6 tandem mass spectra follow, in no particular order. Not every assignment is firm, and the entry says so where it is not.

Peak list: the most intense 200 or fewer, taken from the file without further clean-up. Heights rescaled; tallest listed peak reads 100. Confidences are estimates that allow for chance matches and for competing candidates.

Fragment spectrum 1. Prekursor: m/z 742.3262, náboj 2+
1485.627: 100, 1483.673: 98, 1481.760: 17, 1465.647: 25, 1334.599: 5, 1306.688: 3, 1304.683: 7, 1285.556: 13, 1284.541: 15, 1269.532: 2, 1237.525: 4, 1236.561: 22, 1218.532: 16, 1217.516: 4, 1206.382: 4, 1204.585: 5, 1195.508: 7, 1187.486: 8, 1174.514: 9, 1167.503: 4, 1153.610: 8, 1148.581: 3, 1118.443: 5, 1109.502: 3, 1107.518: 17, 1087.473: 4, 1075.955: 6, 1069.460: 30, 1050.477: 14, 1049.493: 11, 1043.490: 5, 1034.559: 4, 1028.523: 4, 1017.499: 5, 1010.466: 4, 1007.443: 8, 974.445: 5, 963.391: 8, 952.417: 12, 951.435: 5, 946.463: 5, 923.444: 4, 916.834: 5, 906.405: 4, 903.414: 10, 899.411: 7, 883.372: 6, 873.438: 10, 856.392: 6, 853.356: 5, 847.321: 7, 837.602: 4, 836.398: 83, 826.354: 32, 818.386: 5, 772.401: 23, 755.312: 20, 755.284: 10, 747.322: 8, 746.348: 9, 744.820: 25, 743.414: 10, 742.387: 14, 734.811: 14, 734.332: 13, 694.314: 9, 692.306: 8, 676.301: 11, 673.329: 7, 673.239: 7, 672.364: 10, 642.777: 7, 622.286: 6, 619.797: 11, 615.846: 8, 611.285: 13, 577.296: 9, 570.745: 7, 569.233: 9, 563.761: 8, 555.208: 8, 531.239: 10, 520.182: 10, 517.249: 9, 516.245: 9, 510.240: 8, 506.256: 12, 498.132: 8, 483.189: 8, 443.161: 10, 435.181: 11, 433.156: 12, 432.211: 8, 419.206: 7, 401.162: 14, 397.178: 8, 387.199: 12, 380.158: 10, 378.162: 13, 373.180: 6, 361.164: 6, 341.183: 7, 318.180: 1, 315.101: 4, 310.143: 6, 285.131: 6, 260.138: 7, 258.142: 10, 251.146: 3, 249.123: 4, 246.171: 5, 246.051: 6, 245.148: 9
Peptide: unidentified

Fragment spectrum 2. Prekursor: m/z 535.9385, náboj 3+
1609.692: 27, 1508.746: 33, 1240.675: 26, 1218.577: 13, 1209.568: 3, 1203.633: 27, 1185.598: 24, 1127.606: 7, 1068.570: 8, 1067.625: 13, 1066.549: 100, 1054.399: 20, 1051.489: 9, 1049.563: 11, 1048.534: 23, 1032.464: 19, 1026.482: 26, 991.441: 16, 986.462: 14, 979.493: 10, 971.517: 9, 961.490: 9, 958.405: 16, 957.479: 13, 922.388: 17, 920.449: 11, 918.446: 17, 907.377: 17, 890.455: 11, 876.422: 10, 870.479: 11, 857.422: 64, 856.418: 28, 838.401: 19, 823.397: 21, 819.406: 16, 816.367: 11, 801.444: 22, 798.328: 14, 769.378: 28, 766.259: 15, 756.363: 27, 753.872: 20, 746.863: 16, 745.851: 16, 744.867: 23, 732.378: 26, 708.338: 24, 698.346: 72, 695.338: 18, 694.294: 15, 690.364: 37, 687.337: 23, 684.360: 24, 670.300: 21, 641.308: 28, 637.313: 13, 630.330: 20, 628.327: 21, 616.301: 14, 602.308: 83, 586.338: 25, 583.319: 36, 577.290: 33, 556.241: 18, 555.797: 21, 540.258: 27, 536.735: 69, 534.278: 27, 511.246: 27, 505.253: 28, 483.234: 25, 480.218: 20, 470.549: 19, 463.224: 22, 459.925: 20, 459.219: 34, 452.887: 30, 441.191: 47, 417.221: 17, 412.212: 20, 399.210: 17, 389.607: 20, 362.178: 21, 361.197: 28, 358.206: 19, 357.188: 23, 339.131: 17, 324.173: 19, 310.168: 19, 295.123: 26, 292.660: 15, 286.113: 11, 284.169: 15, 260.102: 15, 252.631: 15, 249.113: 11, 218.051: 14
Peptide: VTW[Oxidation]HPLSADEGLHK
Estimated probability: 0.70
Annotated peaks:
284.169,y2
441.191,internal TW[Oxidation]H
540.258,b4
583.319,y5
602.308,y11²⁺
637.313,b5
698.346,y6
732.378,b6-H2O
744.867,y13-H2O²⁺
753.872,y13²⁺
769.378,y7
819.406,b7-H2O
838.401,y8-H2O
856.418,y8
890.455,b8-H2O
1048.534,y10-H2O
1066.549,y10
1185.598,y11-H2O
1203.633,y11
1209.568,b11

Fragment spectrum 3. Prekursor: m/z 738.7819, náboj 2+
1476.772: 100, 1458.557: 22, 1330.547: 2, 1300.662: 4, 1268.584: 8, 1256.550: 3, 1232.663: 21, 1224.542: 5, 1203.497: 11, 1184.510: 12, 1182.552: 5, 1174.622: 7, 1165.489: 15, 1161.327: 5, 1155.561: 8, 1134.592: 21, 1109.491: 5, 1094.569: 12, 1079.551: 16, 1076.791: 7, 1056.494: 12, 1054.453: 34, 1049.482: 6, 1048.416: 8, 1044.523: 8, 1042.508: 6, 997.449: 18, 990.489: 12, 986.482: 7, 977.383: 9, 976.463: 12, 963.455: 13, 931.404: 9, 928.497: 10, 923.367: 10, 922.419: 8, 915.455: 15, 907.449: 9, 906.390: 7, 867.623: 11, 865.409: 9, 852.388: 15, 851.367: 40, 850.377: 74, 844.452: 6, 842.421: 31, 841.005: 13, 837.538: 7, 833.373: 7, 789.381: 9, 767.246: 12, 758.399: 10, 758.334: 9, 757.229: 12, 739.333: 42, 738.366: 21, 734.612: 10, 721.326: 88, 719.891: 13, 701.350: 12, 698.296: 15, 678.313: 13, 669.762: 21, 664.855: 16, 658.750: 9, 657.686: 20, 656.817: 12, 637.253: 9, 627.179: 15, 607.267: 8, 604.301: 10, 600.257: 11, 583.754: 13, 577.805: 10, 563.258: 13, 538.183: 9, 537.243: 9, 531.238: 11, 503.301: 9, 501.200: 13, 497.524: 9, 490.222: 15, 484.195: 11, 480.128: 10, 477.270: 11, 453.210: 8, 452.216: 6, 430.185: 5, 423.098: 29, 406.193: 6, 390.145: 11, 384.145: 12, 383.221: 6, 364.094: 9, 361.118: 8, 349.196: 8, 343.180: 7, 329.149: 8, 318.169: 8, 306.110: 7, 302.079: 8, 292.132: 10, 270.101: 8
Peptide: C[Cysteinyl]AEGFEGTLC[Carbamidomethyl]DR
Estimated probability: 0.40
Annotated peaks:
423.098,b3
480.128,b4
490.222,y8-H2O²⁺
563.258,y4
583.754,y10-NH3²⁺
627.179,b5
721.326,y6
850.377,y7
997.449,y8
1054.453,y9
1165.489,y10-H2O

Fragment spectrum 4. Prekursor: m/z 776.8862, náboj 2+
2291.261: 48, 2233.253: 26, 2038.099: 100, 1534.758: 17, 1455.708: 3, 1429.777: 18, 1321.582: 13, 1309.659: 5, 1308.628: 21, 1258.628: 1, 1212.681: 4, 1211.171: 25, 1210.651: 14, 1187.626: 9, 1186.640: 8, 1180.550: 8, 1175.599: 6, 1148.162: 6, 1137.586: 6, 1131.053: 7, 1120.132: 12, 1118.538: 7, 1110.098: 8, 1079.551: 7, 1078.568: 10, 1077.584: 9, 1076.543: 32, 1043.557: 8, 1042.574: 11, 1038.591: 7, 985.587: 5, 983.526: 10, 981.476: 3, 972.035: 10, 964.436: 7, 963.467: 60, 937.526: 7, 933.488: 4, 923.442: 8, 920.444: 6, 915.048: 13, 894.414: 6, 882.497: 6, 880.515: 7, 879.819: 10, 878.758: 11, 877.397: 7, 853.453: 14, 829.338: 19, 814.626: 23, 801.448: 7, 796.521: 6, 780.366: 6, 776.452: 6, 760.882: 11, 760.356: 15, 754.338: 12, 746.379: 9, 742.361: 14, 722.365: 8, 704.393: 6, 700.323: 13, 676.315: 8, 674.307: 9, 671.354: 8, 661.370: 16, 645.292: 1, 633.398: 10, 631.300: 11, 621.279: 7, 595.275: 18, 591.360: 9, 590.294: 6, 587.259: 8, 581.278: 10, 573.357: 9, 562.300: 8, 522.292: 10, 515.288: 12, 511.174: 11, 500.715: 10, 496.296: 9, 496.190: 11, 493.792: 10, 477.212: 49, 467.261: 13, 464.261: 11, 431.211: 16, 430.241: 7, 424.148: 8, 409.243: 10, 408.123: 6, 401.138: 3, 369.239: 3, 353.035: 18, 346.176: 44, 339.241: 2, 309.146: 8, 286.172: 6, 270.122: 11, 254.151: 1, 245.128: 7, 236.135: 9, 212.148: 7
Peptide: PFTMLWPTDAAFR
Estimated probability: 0.98
Modified residues: none
Source protein: Stabilin-1 (STAB1, Q9NY15)
Taxon: Homo sapiens
Residues the ladder does not order: W6-D9, A10-R13
Annotated peaks:
245.128,b2
346.176,b3
464.261,y4
477.212,b4
590.294,b5
760.356,y7-NH3
963.467,y8
1076.543,y9
1308.628,y11
1455.708,y12

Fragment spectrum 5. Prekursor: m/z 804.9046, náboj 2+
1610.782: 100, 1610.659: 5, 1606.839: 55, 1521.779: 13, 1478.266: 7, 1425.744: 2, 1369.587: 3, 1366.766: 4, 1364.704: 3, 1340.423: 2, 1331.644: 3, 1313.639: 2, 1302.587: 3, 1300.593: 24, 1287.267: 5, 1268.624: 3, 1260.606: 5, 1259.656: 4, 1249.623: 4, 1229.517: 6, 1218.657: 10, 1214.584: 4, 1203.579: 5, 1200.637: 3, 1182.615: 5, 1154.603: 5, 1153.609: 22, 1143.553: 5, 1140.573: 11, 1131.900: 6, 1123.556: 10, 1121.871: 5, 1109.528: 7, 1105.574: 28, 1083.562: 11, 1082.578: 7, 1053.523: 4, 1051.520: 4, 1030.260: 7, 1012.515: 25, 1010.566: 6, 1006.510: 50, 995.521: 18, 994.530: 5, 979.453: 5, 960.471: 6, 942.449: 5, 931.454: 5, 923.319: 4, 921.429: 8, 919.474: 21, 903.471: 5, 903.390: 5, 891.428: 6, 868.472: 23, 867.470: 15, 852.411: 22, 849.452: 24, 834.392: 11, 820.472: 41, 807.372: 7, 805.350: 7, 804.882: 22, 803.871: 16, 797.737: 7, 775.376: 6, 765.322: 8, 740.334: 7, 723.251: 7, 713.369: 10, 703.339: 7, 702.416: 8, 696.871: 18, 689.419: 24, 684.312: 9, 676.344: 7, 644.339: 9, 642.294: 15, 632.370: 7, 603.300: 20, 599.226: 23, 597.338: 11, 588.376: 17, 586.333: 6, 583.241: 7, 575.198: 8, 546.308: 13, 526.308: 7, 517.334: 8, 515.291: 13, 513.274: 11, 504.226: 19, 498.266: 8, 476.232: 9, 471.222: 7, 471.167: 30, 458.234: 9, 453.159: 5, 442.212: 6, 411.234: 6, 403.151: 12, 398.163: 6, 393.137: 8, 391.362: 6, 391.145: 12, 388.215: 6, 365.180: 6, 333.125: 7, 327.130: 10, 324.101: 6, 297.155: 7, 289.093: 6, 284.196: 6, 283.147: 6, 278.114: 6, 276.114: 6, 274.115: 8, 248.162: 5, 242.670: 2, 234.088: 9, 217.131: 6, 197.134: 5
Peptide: MMQLVSSGVEN[Deamidated]ALTK
Estimated probability: 0.90
Modified residues: deamidation on N11
Source protein: Perilipin-2 (PLIN2, Q99541)
Taxon: Homo sapiens
Residues the ladder does not order: M1-Q3, S7-G8, E10-L13, T14-K15
Annotated peaks:
248.162,y2
388.215,y7²⁺
391.145,b3
504.226,b4
603.300,b5
676.344,y6
834.392,b8
919.474,y9
1006.510,y10
1105.574,y11
1200.637,y12-H2O
1218.657,y12

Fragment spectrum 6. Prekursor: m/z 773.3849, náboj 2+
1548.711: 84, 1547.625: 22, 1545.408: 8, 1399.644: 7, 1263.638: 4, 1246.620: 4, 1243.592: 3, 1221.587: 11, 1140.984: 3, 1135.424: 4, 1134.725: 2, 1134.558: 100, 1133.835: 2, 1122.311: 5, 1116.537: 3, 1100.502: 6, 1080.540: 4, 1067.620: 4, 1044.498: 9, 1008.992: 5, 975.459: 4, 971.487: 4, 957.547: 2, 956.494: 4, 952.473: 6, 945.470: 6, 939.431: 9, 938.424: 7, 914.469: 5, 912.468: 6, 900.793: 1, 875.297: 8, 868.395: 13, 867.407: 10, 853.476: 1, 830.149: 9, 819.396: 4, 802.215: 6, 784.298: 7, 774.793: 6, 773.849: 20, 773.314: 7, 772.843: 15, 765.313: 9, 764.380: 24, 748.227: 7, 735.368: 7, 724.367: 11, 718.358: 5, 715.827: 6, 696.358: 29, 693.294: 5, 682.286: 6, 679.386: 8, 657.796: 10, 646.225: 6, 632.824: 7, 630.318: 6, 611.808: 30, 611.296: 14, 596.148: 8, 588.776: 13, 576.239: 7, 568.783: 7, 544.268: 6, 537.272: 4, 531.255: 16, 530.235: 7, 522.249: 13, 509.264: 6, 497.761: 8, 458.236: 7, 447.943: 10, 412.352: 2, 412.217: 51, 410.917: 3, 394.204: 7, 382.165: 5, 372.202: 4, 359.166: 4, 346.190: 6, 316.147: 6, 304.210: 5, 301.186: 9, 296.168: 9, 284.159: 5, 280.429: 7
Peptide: [Delta:H(2)C(2)]-EKQPVAGSEGAQYR
Estimated probability: 0.75
Annotated peaks:
284.159,b2
394.204,b3-H2O
412.217,b3
509.264,b4
537.272,y4
679.386,b6
764.380,prec-H2O²⁺
867.407,y8
938.424,y9
952.473,b9
1080.540,b11
1116.537,y11-H2O
1134.558,y11

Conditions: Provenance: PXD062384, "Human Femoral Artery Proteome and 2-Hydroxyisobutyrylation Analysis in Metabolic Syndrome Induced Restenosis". The sample derives from Homo sapiens. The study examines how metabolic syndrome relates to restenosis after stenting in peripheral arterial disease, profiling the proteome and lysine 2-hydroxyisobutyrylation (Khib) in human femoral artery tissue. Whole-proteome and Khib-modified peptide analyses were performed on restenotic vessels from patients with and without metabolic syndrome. Digested with trypsin. The mass spectrometer was timsTOF Pro. Fragment peaks have been charge-reduced to 1+ wherever their charge could be determined.